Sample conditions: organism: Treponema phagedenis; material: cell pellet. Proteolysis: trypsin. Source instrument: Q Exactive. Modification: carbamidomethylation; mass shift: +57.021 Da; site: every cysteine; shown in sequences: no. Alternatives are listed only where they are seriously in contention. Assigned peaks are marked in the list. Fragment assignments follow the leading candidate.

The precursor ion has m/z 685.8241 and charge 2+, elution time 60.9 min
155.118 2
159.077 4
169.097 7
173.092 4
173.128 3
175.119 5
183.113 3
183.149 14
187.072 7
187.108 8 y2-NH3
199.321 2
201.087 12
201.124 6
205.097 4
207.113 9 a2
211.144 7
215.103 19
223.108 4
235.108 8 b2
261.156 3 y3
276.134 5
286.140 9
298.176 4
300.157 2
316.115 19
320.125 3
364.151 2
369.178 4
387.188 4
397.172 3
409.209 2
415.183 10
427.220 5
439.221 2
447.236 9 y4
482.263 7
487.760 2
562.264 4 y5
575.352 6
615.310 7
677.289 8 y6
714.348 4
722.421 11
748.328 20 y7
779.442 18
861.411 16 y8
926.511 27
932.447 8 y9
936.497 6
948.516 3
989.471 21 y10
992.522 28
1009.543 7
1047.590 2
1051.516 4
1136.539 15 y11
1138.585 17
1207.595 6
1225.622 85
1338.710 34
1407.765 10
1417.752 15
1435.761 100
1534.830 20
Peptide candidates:
1. YAFGALADDWGGK	very strong, 99%
Theoretical neutral mass: 1369.6303 Da; Precursor mass error: +2.5 ppm; Cleavages seen: 9 of 12; Protein match: Flavodoxin (FUT82_06030, A0A0B7GVF8); Position in protein: 54-66; Neutral mass: 1369.634 Da; Order not shown by the fragments: Y1-A2, G11-K13